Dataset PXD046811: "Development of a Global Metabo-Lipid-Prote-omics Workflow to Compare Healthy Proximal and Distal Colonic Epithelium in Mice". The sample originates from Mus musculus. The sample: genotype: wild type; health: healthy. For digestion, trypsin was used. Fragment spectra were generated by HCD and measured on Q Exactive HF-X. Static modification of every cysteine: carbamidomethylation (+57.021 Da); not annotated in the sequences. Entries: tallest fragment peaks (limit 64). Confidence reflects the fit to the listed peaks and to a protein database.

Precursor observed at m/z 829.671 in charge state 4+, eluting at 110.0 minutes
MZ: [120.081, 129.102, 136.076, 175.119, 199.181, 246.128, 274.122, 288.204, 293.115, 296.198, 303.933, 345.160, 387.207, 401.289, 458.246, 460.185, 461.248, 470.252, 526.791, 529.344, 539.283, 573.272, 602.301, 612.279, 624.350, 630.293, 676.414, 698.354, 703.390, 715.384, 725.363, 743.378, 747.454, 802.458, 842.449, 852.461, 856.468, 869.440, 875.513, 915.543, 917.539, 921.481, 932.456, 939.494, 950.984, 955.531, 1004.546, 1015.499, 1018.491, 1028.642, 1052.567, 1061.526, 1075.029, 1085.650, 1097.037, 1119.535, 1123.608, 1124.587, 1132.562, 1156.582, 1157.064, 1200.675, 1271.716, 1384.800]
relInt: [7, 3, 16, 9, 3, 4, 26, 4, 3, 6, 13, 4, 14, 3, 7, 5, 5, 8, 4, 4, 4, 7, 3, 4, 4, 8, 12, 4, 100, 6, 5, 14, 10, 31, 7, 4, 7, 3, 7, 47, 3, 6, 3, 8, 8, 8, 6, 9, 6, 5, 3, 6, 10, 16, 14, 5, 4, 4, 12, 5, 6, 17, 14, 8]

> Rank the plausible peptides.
{"ALRDPALDSLAYEYERDGLYEQAFQLLR": "almost certain"}

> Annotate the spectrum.
* 120.081 = F immonium
* 136.076 = Y immonium
* 175.119 = y1
* 288.204 = y2
* 401.289 = y3
* 461.248 = b9-H2O^2+
* 470.252 = b9^2+
* 526.791 = b10^2+
* 529.344 = y4
* 624.350 = b6
* 676.414 = y5
* 747.454 = y6
* 852.461 = b8
* 869.440 = y14^2+
* 875.513 = y7
* 921.481 = b9-H2O
* 932.456 = b16^2+
* 939.494 = b9
* 950.984 = y15^2+
* 1004.546 = y8
* 1015.499 = y16^2+
* 1018.491 = b18^2+
* 1052.567 = b10
* 1075.029 = b19^2+
* 1097.037 = y17^2+
* 1123.608 = b11
* 1132.562 = y18^2+
* 1156.582 = b20^2+
Probable second peptide in the scan: LCLADGILVPGGFGIR (2+, m/z 829.46): b2 274.122, b3 387.207, b4 458.246, b5 573.272, b6 630.293, y7 703.390, b7 743.378, y8 802.458, y9 915.543, b9 955.531, y11 1085.650, y12 1200.675, y13 1271.716, y14 1384.800